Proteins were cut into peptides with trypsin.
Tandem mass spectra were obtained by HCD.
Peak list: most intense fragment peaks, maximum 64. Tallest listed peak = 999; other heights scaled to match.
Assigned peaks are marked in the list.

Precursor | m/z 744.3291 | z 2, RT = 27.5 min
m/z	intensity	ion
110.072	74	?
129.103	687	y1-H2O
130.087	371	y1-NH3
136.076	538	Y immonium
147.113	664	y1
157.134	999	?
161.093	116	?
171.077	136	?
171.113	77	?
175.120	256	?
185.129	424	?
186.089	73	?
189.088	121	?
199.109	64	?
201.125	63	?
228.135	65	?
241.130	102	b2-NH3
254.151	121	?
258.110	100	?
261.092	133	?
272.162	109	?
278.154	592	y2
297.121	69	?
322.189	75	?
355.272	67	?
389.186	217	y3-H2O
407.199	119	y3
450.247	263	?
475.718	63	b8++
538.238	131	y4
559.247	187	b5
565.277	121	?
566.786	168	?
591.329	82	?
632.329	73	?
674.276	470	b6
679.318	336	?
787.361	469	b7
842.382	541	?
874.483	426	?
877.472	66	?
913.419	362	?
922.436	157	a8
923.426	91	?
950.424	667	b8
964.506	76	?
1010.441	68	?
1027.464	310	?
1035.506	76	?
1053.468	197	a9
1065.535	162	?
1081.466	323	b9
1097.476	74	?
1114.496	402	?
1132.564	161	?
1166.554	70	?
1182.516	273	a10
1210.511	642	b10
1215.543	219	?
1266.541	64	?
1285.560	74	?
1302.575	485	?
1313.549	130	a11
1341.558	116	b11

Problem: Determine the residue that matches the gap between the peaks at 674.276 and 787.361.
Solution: The spacing comes out at 113.085. That corresponds to leucine or isoleucine (L/I), residue mass 113.084.

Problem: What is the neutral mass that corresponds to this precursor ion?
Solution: It is 1486.644 Da, since (m/z − 1.00728) × 2 gives that value.

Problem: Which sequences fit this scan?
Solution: TREGN[+0.9840]DLYMEMK - probable, 95%

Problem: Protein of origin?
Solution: ATP synthase subunit beta, chloroplastic (atpB, P20858), residues 206 to 217; the same sequence is also encoded elsewhere (other genes: 10).

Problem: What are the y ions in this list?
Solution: y1, y2, y3 and y4.

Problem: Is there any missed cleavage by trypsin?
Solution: 1 (after R2).

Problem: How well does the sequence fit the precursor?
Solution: By calculation the m/z is 744.3289, which means an error of +0.3 ppm.